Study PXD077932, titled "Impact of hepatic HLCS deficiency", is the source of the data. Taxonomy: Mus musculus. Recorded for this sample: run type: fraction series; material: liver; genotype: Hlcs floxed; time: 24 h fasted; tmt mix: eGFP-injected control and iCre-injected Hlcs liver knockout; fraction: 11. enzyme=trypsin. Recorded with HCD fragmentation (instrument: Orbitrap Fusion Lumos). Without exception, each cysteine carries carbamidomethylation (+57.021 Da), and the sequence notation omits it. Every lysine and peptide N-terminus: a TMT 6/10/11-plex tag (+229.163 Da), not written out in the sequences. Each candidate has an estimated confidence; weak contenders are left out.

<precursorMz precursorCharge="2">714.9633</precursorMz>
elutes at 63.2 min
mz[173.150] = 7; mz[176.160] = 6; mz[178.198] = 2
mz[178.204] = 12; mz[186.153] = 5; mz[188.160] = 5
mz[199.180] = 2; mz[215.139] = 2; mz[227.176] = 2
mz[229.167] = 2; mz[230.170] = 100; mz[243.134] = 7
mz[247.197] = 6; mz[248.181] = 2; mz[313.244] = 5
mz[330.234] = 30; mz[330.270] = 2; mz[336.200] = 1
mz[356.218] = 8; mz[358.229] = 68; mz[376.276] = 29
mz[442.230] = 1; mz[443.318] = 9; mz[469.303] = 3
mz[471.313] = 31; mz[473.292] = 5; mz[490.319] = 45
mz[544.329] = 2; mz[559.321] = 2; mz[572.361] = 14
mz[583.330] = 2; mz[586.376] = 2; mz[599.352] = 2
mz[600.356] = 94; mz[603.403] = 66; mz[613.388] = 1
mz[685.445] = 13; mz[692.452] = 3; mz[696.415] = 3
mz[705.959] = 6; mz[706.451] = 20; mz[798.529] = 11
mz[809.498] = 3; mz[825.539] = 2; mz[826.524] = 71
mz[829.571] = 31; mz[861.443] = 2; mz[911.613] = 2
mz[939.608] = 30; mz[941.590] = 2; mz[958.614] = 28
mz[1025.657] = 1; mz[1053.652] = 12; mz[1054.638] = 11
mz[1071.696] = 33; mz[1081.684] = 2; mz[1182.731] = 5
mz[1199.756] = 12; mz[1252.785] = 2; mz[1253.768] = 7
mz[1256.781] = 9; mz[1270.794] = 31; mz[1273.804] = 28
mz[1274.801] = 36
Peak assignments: 376.276 [y1]; 490.319 [y2]; 603.403 [y3]; 829.571 [y5]; 958.614 [y6]; 1071.696 [y7]; 358.229 [b1]; 471.313 [b2]; 600.356 [b3]; 826.524 [b5]; 939.608 [b6]; 1053.652 [b7]; 473.292 [y2-NH3]; 586.376 [y3-NH3]; 941.590 [y6-NH3]; 583.330 [b3-NH3]; 696.415 [b4-NH3]; 809.498 [b5-NH3]; 330.234 [a1]; 443.318 [a2]; 572.361 [a3]; 798.529 [a5]; 911.613 [a6]; 1025.657 [a7]; 705.959 [prec-H2O(2+)]; 706.451 [prec-NH3(2+)]; 199.180 [int. LI-CO]; 215.139 [int. LE-CO]; 227.176 [int. LI]; 243.134 [int. LE]; 356.218 [int. LEL]; 469.303 [int. LELI]; 230.170 [tag ion]
Best hit: QLELILNK, 99%
Modified residues: only the fixed ones
Molecular formula: C60[13C]8H119N13[15N]2O17
Monoisotopic mass: 1427.9117 Da
Mass error: +0.2 ppm
Bonds covered: 6 of 7
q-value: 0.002
Stretches of unproven order: none